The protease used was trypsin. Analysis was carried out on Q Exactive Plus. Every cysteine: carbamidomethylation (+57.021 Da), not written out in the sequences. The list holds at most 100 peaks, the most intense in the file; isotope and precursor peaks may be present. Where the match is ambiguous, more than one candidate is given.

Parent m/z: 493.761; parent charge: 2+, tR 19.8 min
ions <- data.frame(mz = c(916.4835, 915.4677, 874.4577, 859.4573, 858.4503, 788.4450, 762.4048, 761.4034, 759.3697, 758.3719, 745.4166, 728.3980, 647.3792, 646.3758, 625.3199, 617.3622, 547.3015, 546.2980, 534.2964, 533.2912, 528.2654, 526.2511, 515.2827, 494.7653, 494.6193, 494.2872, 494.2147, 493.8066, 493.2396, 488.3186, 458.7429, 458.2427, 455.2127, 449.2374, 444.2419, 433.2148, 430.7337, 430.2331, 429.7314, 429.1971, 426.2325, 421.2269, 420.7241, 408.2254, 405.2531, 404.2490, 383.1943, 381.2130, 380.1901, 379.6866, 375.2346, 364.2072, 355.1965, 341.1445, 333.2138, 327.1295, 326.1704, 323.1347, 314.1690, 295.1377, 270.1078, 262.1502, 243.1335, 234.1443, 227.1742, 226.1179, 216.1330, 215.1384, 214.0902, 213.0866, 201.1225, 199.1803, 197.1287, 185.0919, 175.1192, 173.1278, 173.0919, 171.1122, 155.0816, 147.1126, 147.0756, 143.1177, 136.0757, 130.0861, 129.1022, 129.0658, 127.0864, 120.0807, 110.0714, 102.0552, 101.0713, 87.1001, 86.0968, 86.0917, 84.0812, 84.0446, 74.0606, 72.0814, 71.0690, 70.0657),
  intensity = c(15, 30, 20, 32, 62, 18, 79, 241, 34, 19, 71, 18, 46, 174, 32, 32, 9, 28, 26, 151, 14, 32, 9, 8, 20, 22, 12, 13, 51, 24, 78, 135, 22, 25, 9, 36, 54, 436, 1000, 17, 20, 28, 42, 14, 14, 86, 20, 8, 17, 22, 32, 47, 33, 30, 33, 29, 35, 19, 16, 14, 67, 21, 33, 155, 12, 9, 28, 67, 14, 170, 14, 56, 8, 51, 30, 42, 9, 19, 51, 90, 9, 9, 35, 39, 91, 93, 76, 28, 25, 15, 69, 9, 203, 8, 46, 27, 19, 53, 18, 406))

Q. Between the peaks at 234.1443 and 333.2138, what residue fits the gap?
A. A difference of 99.0695 is observed; it matches valine (V), residue mass 99.0684.

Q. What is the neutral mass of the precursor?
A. The value is 985.507 Da, the product of (m/z − 1.00728) and 2.

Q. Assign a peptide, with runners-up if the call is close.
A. AGPDLEAVSK
ID confidence: 99%

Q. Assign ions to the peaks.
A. {"147.1126": "y1", "234.1443": "y2", "333.2138": "y3", "404.2490": "y4", "533.2912": "y5", "646.3758": "y6", "761.4034": "y7", "858.4503": "y8", "429.7314": "y8++", "915.4677": "y9", "458.2427": "y9++", "129.0658": "b2", "226.1179": "b3", "341.1445": "b4", "129.1022": "y1-H2O", "130.0861": "y1-NH3", "216.1330": "y2-H2O", "515.2827": "y5-H2O", "420.7241": "y8-H2O++", "449.2374": "y9-H2O++", "323.1347": "b4-H2O", "101.0713": "a2", "127.0864": "int. GP-CO", "143.1177": "int. AV-CO", "155.0816": "int. GP", "171.1122": "int. AV", "185.0919": "int. PD-CO", "213.0866": "int. PD", "215.1384": "int. LE-CO", "243.1335": "int. LE", "270.1078": "int. GPD", "314.1690": "int. LEA", "326.1704": "int. PDL", "383.1943": "int. GPDL", "429.1971": "int. DLEA", "455.2127": "int. PDLE", "526.2511": "int. PDLEA", "625.3199": "int. PDLEAV", "70.0657": "imm P", "72.0814": "imm V", "84.0446": "imm E-H2O", "84.0812": "imm K-NH3", "86.0968": "imm L/I", "102.0552": "imm E", "71.0690": "imm P 13C", "87.1001": "imm L/I 13C", "214.0902": "int. PD 13C", "405.2531": "y4 13C", "421.2269": "y8-H2O++ 13C", "430.2331": "y8++ 13C", "430.7337": "y8++ 13C2", "458.7429": "y9++ 13C", "534.2964": "y5 13C", "647.3792": "y6 13C", "762.4048": "y7 13C", "859.4573": "y8 13C"}

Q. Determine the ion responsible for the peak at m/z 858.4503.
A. mz=858.4503; ion=y8; description=the last 8 residues (PDLEAVSK), charge 1+

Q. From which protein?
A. W2 domain-containing protein (NEZAVI_LOCUS350, A0A9P0GZ46), residues 42 to 51.

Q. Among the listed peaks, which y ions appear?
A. y1, y2, y3, y4, y5, y6, y7, y8 and y9.